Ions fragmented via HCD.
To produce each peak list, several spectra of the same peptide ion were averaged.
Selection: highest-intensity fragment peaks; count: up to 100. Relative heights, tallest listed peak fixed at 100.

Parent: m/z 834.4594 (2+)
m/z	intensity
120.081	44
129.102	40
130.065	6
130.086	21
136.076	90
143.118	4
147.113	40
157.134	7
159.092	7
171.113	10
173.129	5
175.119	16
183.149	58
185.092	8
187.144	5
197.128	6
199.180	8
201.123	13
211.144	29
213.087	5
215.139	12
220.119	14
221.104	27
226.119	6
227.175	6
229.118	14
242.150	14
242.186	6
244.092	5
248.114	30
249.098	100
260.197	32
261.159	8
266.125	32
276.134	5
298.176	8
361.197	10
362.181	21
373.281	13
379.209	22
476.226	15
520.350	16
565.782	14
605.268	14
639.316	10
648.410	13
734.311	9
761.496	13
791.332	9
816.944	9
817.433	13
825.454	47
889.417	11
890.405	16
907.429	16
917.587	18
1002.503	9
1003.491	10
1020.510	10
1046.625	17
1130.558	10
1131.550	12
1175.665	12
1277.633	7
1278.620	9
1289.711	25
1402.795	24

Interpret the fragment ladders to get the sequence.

Neutral mass 1666.904 Da (precursor m/z 834.4594, 2+).

We read the y series from the C-terminus, starting from water plus a proton (19.018):
y1 147.113: +128.095 = K
y2 260.197: +113.084 = L/I
y3 373.281: +113.084 = L/I
y4 520.350: +147.069 = F
y5 648.410: +128.060 = Q
y6 761.496: +113.086 = L/I
y(n) 917.587: +156.091 = possibly R, or G + V (order not shown)
y(n) 1046.625: +129.038 = E
y(n) 1175.665: +129.040 = E
y(n) 1289.711: +114.046 = N
y(n) 1402.795: +113.084 = L/I
The gap from the last y ion to the whole peptide (MH+) is 265.12, which corresponds to possibly H + Q (order not shown)

b series, N-terminal residue first, counted from a proton (1.007):
b2 266.125: +265.118 = possibly H + Q (order not shown)
b3 379.209: +113.084 = L/I
b(n) 907.429: +528.220 = an unresolved gap
b(n) 1020.510: +113.081 = L/I

That gives [265.118 Da]LNEE[156.091 Da]LQFLLK; these steps do not settle the rest. Read L as L or I.

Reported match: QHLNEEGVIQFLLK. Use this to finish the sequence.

QH accounts for the 265.118 gap (calc. 265.117).
GV accounts for the 156.091 gap (calc. 156.090).
Whole peptide: calculated 1666.904 Da, measured 1666.904.

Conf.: 99%
Peaks accounted for: imm(F) = 120.081, y1-H2O+ = 129.102, y1-NH3+ = 130.086, y1+ = 147.113, int. LL-CO = 199.180, int. LL = 227.175, int. IQ = 242.150, y2-H2O+ = 242.186, int. NE = 244.092, b2-H2O+ = 248.114, b2-NH3+ = 249.098, y2+ = 260.197, int. FL = 261.159, b2+ = 266.125, int. QF = 276.134, b3-H2O+ = 361.197, b3-NH3+ = 362.181, y3+ = 373.281, b3+ = 379.209, b4-NH3+ = 476.226, y4+ = 520.350, b10-H2O++ = 565.782, b5-NH3+ = 605.268, b11-H2O++ = 639.316, y5+ = 648.410, b6-NH3+ = 734.311, y6+ = 761.496, b7-NH3+ = 791.332, p-H2O++ = 825.454, b8-H2O+ = 889.417, b8-NH3+ = 890.405, b8+ = 907.429, y8+ = 917.587, b9-H2O+ = 1002.503, b9-NH3+ = 1003.491, b9+ = 1020.510, y9+ = 1046.625, b10-H2O+ = 1130.558, b10-NH3+ = 1131.550, y10+ = 1175.665, b11-H2O+ = 1277.633, b11-NH3+ = 1278.620, y11+ = 1289.711, y12+ = 1402.795